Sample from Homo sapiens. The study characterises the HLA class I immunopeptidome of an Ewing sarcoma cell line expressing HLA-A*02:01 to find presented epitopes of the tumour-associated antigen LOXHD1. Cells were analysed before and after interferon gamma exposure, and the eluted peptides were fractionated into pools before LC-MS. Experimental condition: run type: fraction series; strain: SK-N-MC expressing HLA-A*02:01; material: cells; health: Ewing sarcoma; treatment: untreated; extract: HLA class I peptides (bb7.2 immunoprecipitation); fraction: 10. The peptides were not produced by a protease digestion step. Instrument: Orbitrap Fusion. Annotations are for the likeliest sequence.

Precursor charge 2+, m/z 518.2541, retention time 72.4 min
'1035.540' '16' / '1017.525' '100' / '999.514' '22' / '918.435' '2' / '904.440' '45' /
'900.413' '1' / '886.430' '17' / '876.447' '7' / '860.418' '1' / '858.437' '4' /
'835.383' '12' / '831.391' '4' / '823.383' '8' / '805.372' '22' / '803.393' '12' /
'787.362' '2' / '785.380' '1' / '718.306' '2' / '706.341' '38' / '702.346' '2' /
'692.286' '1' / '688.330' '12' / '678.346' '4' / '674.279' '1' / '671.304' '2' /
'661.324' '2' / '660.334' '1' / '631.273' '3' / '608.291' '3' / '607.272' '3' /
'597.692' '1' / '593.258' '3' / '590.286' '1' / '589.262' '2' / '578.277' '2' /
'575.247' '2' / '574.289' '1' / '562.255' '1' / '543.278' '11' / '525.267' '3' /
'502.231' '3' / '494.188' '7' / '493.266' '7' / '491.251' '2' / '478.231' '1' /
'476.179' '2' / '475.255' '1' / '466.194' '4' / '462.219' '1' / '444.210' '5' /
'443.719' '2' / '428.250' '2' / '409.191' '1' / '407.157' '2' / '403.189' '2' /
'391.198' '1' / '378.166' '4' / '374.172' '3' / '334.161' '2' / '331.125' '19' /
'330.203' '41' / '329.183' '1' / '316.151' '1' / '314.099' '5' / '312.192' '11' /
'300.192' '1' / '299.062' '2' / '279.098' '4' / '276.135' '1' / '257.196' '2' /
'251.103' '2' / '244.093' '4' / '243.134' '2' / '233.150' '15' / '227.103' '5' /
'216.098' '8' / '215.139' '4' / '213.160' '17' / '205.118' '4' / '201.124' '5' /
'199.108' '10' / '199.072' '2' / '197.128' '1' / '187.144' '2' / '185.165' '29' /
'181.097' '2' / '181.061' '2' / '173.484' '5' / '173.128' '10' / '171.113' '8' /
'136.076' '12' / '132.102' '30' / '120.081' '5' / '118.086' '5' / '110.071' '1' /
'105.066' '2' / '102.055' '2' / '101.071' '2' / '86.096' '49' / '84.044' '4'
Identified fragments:
* 118.086 = y1
* 205.118 = y2
* 334.161 = y3
* 462.219 = y4
* 835.383 = y7
* 201.124 = b2
* 574.289 = b5
* 702.346 = b6
* 831.391 = b7
* 316.151 = y3-H2O
* 444.210 = y4-H2O
* 900.413 = b8-H2O
* 173.128 = a2
* 84.044 = E-H2O immonium
* 86.096 = L/I immonium
* 101.071 = Q immonium
* 102.055 = E immonium
* 120.081 = F immonium
Rank 1: SLPEFQESV (0.90)
Mods: none
Precursor mass error: +1.5 ppm
Intensity explained: 15%
Backbone bonds with an ion: 5 of 8
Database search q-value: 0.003
Taxon: Homo sapiens
Observed mass: 1034.494 Da
Order not fixed by the main ion series: S1-L2, P3-F5
Likely interfering peptide: VLSQDYPTL (2+, m/z 518.27): y1 132.102, b2 213.160, y2 233.150, b3 300.192, y3 330.203, b4 428.250, y4 493.266, b5 543.278, y5 608.291, b6 706.341, b7 803.393, y7 823.383, b8 904.440